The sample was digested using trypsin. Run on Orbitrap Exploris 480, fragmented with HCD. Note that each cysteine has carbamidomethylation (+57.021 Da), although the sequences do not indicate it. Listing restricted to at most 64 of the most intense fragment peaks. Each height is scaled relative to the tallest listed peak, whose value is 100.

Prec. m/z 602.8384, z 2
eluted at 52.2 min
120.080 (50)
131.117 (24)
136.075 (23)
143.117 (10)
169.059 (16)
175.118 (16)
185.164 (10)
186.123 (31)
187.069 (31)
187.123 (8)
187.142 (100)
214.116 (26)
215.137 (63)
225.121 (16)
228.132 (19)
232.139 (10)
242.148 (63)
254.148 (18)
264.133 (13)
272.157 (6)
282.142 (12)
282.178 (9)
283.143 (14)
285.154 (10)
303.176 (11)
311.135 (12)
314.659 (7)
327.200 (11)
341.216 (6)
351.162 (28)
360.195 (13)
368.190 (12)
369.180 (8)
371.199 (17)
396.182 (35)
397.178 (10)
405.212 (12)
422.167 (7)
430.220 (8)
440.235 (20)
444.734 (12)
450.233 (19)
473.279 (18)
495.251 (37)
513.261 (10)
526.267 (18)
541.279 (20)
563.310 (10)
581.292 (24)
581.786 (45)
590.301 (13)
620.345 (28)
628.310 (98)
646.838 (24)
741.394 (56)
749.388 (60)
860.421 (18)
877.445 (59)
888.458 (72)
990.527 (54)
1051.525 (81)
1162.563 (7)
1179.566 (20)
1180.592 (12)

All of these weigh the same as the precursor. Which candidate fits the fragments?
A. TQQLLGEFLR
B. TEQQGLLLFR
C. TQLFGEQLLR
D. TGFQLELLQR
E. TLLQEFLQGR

TLLQEFLQGR, choice E. Series b and y, matched ions: 1 for A, 1 for B, 1 for C, 2 for D and 9 for E.

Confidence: 0.99
Fragment ions: 175.118 y1 | 232.139 y2 | 360.195 y3 | 473.279 y4 | 620.345 y5 | 749.388 y6 | 877.445 y7 | 990.527 y8 | 215.137 b2 | 860.421 y7-17 | 430.220 y7-18^2+ | 187.142 a2 | 120.080 imm. F